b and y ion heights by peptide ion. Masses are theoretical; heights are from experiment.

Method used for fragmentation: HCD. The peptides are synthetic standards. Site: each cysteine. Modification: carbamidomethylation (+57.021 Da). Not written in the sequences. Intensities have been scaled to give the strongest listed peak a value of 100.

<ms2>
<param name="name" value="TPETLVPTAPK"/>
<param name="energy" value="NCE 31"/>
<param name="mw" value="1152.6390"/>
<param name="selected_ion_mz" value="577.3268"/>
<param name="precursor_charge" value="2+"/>
<mzs>147.113 199.108 244.166 315.203 328.150 416.250 429.198 478.277 513.303 526.803 542.282 612.372 641.350 725.456 738.403 826.503 839.451 910.488 955.546 1052.599</mzs>
<intensities>26.83 53.27 75.59 18.49 37.38 2.91 15.20 6.17 100.00 81.64 14.76 60.94 11.36 18.87 0.37 59.47 1.48 4.56 38.77 5.02</intensities>
<ion>"y1" "b2" "y2" "y3" "b3" "y4" "b4" "y9(2+)" "y5" "y10(2+)" "b5" "y6" "b6" "y7" "b7" "y8" "b8" "b9" "y9" "y10"</ion>
</ms2>

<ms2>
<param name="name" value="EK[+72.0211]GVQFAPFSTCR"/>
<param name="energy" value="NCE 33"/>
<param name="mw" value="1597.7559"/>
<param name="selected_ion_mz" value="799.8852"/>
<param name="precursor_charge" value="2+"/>
<mzs>175.119 330.166 387.187 486.256 606.795 1269.604</mzs>
<intensities>77.59 92.19 100.00 35.50 7.07 52.25</intensities>
<ion>"y1" "b2" "b3" "b4" "y10(2+)" "y11"</ion>
</ms2>

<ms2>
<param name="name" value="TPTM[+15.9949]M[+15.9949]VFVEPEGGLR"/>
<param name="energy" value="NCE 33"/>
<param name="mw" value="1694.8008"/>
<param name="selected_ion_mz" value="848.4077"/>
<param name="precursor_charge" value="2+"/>
<mzs>175.119 199.108 288.203 379.196 531.289 625.316 628.341 1068.474 1165.527 1249.625 1408.612 1521.696</mzs>
<intensities>98.49 2.35 100.00 4.02 2.98 16.70 71.39 32.98 4.28 5.88 26.86 9.48</intensities>
<ion>"y1" "b2" "y2" "y7(2+)" "y5" "y11(2+)" "y6" "b9" "b10" "y11" "b13" "b14"</ion>
</ms2>

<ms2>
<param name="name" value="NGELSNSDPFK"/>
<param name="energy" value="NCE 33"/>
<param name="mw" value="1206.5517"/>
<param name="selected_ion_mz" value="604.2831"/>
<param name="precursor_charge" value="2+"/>
<mzs>147.113 172.072 294.181 301.114 391.234 414.198 506.261 593.293 707.336 794.368 907.452 1036.495 1093.516</mzs>
<intensities>65.92 41.80 8.48 71.14 100.00 7.35 7.09 15.39 19.59 85.35 65.97 7.27 9.33</intensities>
<ion>"y1" "b2" "y2" "b3" "y3" "b4" "y4" "y5" "y6" "y7" "y8" "y9" "y10"</ion>
</ms2>

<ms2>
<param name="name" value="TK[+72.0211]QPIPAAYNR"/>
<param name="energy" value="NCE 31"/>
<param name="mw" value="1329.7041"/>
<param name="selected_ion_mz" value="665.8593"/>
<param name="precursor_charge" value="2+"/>
<mzs>175.119 289.162 302.171 346.180 402.722 430.230 440.250 451.248 452.225 523.262 594.299 615.336 640.366 691.352 804.436 901.489 1029.548</mzs>
<intensities>7.75 0.83 54.54 12.04 0.35 27.22 0.98 0.27 2.86 3.15 2.02 0.11 0.71 43.16 12.29 100.00 30.10</intensities>
<ion>"y1" "y2" "b2" "y6(2+)" "y7(2+)" "b3" "b8(2+)" "y8(2+)" "y3" "y4" "y5" "y10(2+)" "b5" "y6" "y7" "y8" "y9"</ion>
</ms2>

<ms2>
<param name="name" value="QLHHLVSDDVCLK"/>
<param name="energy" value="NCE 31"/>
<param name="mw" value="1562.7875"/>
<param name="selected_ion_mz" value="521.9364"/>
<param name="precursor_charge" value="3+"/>
<mzs>147.113 242.150 260.197 315.180 364.714 408.230 420.228 465.743 516.268 519.296 523.257 629.352 634.323 661.830 749.350 836.382 930.479 935.450 1045.506</mzs>
<intensities>80.03 31.23 8.24 6.51 0.86 23.14 14.78 6.98 16.39 12.18 100.00 11.77 20.43 7.44 27.05 24.67 13.01 13.54 2.92</intensities>
<ion>"y1" "b2" "y2" "b5(2+)" "b6(2+)" "b7(2+)" "y3" "b8(2+)" "b4" "y4" "b9(2+)" "b5" "y5" "y11(2+)" "y6" "y7" "b8" "y8" "b9"</ion>
</ms2>

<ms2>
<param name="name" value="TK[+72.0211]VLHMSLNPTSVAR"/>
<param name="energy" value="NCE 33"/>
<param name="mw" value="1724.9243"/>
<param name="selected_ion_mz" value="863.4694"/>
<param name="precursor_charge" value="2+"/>
<mzs>175.119 246.156 302.171 401.239 432.257 514.324 606.811 630.357 651.382 663.353 712.888 744.400 782.423 812.946 857.484 869.455 944.516 1075.556 1096.582 1212.615 1325.699 1424.768</mzs>
<intensities>44.48 8.01 73.97 59.62 5.88 13.09 24.80 31.45 31.86 9.83 8.78 26.64 16.04 5.77 17.44 6.88 86.28 100.00 11.24 93.02 43.85 17.72</intensities>
<ion>"y1" "y2" "b2" "b3" "y4" "b4" "y11(2+)" "y6" "b5" "y12(2+)" "y13(2+)" "y7" "b6" "y14(2+)" "y8" "b7" "y9" "y10" "b9" "y11" "y12" "y13"</ion>
</ms2>

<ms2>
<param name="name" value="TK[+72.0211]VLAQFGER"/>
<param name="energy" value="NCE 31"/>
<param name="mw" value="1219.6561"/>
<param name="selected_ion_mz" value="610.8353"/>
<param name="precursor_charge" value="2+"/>
<mzs>175.119 302.171 304.162 354.177 357.213 361.183 401.239 459.258 508.251 514.324 636.310 707.347 713.419 820.431 919.500</mzs>
<intensities>22.39 91.60 1.89 28.05 2.01 11.66 22.72 1.17 3.68 4.58 6.81 32.69 0.62 53.03 100.00</intensities>
<ion>"y1" "b2" "y2" "y6(2+)" "b6(2+)" "y3" "b3" "b8(2+)" "y4" "b4" "y5" "y6" "b6" "y7" "y8"</ion>
</ms2>

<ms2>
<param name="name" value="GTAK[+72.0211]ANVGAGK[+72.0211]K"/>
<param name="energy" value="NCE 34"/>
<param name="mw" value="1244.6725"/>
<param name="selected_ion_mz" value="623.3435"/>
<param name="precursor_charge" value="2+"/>
<mzs>147.113 159.076 230.114 347.229 373.214 386.203 404.250 430.230 475.287 501.267 508.790 532.309 544.309 615.310 631.377 714.378 745.420 816.457 899.458 1016.573 1087.611 1099.574</mzs>
<intensities>14.12 9.58 3.37 9.64 1.48 10.25 21.78 6.45 11.59 3.21 5.76 61.04 0.99 2.39 23.94 1.57 49.73 100.00 0.77 23.94 11.72 0.82</intensities>
<ion>"y1" "b2" "b3" "y2" "y7(2+)" "b8(2+)" "y3" "b4" "y4" "b5" "y9(2+)" "y5" "y10(2+)" "b6" "y6" "b7" "y7" "y8" "b10" "y9" "y10" "b11"</ion>
</ms2>